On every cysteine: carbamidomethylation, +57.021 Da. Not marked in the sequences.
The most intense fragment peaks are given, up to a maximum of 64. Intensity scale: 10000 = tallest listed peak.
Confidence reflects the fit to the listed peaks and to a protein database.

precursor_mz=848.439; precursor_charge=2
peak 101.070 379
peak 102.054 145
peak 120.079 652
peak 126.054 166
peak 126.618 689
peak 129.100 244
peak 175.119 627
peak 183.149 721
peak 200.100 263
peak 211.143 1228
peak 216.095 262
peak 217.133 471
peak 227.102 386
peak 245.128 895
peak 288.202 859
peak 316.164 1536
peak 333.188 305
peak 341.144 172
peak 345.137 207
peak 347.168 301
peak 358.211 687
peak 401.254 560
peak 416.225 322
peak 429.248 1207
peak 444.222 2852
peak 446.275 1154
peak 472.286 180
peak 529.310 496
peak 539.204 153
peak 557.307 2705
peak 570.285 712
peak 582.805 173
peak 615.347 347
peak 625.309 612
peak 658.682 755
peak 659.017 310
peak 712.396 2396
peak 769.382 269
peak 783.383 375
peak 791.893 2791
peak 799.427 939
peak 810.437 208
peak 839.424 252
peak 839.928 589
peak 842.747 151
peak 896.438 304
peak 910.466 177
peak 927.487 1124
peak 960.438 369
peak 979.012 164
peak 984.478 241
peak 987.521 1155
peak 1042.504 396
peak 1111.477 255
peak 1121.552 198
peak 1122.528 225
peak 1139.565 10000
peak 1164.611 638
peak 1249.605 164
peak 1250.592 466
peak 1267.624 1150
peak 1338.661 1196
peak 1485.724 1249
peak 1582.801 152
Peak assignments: 175.119 (y1 +R); 288.202 (y2 +L); 615.347 (y5 +PTE); 712.396 (y6 +P); 799.427 (y7 +S); 927.487 (y8 +Q); 1042.504 (y9 +D); 1139.565 (y10 +P); 570.285 (y10++); 1267.624 (y11 +Q); 1338.661 (y12 +A); 1485.724 (y13 +F); 791.893 (y14++ +P); 211.143 (b2 +IP); 358.211 (b3 +F); 429.248 (b4 +A); 557.307 (b5 +Q); 769.382 (b7 +PD); 984.478 (b9 +QS); 910.466 (y8-NH3); 1121.552 (y10-H2O); 1249.605 (y11-H2O); 1250.592 (y11-NH3); 625.309 (y11-H2O++); 783.383 (y14-NH3++); 183.149 (a2); 401.254 (a4); 529.310 (a5); 839.424 (prec-H2O++); 839.928 (prec-NH3++); 216.095 (internal QS); 217.133 (internal PF-CO); 245.128 (internal PF); 316.164 (internal PFA); 341.144 (internal QPD); 347.168 (internal FAQ); 444.222 (internal PFAQ); 101.070 (imm Q); 102.054 (imm E); 120.079 (imm F)
Candidate: IPFAQPDQSPPTELR (0.99)
Mods: none; Chemical formula: C76H118N20O24; Calculated monoisotopic mass: 1694.8628 Da; Bonds covered: 12 of 14; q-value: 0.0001; Neutral mass: 1694.863 Da; Residues the ladder does not order: P11-E13

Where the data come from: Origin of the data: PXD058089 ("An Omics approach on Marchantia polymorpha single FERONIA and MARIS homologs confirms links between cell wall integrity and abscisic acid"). The biological source of the sample is Marchantia polymorpha. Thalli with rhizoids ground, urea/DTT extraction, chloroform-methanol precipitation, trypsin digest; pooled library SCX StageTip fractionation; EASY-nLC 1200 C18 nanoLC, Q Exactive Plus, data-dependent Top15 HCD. The sample: run type: fraction series; material: thallus with rhizoids; pooled conditions: Tak-1, Tak-2, Mpfer-1, Mpmri-1; extract: strong cation exchange fractionation; fraction: SCX fraction 7. The digestion used trypsin. Data were collected with HCD fragmentation on Q Exactive Plus.